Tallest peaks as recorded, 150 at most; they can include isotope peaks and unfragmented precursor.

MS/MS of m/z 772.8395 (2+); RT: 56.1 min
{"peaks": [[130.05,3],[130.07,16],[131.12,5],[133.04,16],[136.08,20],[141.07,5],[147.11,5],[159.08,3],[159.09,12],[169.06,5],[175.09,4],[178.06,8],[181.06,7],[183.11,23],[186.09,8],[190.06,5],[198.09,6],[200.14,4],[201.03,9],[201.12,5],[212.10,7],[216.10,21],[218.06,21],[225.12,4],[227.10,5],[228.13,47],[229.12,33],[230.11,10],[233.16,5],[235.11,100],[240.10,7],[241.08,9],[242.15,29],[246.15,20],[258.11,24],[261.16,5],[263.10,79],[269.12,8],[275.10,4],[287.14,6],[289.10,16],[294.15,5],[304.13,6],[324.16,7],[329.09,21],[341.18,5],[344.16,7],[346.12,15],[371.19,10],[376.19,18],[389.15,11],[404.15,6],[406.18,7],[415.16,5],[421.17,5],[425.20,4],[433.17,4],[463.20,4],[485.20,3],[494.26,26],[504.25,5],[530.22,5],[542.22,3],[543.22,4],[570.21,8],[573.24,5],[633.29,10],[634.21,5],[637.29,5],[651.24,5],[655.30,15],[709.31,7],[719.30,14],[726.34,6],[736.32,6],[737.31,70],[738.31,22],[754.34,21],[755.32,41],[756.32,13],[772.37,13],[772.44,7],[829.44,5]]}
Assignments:
y2 +QV: 246.15
y3 +C[Carbamidomethyl]: 406.18
y4 +G: 463.20
b2 +DF: 263.10
b3 +L: 376.19
b4 +Q: 504.25
b5 +E: 633.29
y2-18: 228.13
y2-17: 229.12
y3-17: 389.15
a2: 235.11
internal GTQ-18: 269.12
internal GTQ: 287.14
internal GTQG: 344.16
internal QGC[Carbamidomethyl]: 346.12
internal LQE: 371.19
internal QEY: 421.17
Imm-C(cam): 133.04
Imm-Y: 136.08
Peptide call: DFLQEYGTQGC[Carbamidomethyl]QV (prob. 0.99)
Mods: carbamidomethylation on C11; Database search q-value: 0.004; From protein: C4a anaphylatoxin (LOC100059239, A0A9L0R7H5); Position in protein: 1732-1744; Cleavage: one end was not made by the enzyme; Stretches of unproven order: D1-F2, Y6-Q9, Q12-V13

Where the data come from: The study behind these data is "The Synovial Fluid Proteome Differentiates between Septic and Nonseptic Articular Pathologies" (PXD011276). Organism(s): Equus caballus. Sample conditions: material: synovial fluid; health: healthy; collection: post mortem, abattoir; extract: ProteoMiner low-abundance protein enrichment, on-bead tryptic digest. Enzymatic digestion was performed using trypsin. For these measurements the instrument was Q Exactive.